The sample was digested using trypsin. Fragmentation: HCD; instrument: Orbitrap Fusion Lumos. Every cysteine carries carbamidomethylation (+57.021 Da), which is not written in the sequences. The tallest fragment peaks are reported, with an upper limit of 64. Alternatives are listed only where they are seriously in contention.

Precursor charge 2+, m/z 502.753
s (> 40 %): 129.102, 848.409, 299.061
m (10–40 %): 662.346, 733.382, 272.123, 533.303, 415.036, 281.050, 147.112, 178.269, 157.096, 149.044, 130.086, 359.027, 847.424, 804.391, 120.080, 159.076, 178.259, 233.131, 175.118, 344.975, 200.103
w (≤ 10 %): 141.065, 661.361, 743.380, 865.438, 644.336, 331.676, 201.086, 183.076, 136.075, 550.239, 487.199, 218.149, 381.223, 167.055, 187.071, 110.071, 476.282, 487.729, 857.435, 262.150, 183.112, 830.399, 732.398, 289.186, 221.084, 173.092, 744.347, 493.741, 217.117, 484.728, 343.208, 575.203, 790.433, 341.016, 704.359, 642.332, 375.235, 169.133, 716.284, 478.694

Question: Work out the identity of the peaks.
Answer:
a2	129.102
int GT-H2O	141.065
b2	157.096
int GT	159.076
int AQ(deam)-CO	173.092
y1	175.118
int DA	187.071
int AQ(deam)	201.086
y2	262.150
b3	272.123
y6++	331.676
y3	375.235
y4	476.282
y5	533.303
y6-H2O	644.336
y6	662.346
y7	733.382
y8	848.409

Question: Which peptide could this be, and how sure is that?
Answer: GVDAQ(deam)GTLSR, 99%

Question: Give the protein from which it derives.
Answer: Myelin basic protein (MBP, A0A8I5NVH2, Papio anubis), residues 316 to 325.

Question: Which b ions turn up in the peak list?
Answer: b2 and b3.

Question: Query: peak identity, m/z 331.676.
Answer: At m/z 331.676 the ion is y6++, which denotes the last 6 residues (QGTLSR), charge 2+.